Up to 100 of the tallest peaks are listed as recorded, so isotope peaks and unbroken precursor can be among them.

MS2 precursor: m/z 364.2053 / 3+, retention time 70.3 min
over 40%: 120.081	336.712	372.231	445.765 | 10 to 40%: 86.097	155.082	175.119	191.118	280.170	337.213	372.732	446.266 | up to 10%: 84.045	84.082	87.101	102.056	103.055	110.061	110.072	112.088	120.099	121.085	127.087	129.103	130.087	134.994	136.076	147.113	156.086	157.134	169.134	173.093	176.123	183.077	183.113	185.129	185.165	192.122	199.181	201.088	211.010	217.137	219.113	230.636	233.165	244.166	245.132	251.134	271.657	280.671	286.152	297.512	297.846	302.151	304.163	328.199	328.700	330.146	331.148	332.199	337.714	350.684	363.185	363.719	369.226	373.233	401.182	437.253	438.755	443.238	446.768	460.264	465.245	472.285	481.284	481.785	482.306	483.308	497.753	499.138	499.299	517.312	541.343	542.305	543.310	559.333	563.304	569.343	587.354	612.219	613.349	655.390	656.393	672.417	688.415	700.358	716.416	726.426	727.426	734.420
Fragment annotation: y1 = 175.12; y2 = 304.16; y3 = 460.26; y3^2 = 230.64; y4 = 559.33; y4^2 = 280.17; y5 = 672.42; y5^2 = 336.71; y6^2 = 372.23; y7^2 = 445.77; y7^3 = 297.51; y8^2 = 481.28; b2 = 201.09; y2-H2O = 286.15; y3-NH3 = 443.24; y4-NH3 = 542.31; y4-NH3^2 = 271.66; y5-NH3 = 655.39; y5-NH3^2 = 328.20; y6-NH3 = 726.43; y7-NH3^2 = 437.25; b2-H2O = 183.08; b3-H2O = 330.15; b4-H2O = 401.18; a1 = 102.06; a2 = 173.09; internal AL-CO = 157.13; internal AL = 185.13; internal AF-CO = 191.12; internal AF = 219.11; internal FAL = 332.20; imm. E-H2O = 84.05; imm. L/I = 86.10; imm. R-NH3 = 112.09; imm. F = 120.08; imm. L/I iso1 = 87.10; imm. F iso1 = 121.09; y1 iso1 = 176.12; internal AF-CO iso1 = 192.12; y4^2 iso1 = 280.67; y7^3 iso1 = 297.85; y5-NH3^2 iso1 = 328.70; b3-H2O iso1 = 331.15; y5^2 iso1 = 337.21; y5^2 iso2 = 337.71; y6^2 iso1 = 372.73; y6^2 iso2 = 373.23; y7^2 iso1 = 446.27; y7^2 iso2 = 446.77; y8^2 iso1 = 481.79; y4-NH3 iso1 = 543.31; y5-NH3 iso1 = 656.39; y6-NH3 iso1 = 727.43
Best match: EAFALVRER
Posterior probability: 0.99
Modified residues: none
Elemental formula: C48H79N15O14
Theoretical neutral mass: 1089.5931 Da
Intensity explained: 85%
Organism: Mus musculus
Order not fixed by the main ion series: none

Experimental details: organism=Mus musculus. Recorded for this sample: material: primary hepatocytes; genotype: liver-specific Cluh knockout. enzyme=trypsin. Instrument: Q Exactive (fragmentation by HCD).